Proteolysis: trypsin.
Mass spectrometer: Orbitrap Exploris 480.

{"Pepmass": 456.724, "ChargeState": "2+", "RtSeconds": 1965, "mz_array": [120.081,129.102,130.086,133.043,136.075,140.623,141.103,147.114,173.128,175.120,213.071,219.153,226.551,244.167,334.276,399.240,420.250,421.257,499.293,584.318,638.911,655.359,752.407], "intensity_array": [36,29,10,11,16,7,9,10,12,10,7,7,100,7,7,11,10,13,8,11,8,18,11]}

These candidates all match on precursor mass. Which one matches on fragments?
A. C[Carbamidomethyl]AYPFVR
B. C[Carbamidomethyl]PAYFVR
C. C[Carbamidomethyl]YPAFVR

B (C[Carbamidomethyl]PAYFVR).

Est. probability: 99%
Peak annotations: 120.081 (immonium F), 133.043 (a1), 136.075 (immonium Y), 175.120 (y1), 421.257 (y3), 584.318 (y4), 655.359 (y5), 752.407 (y6)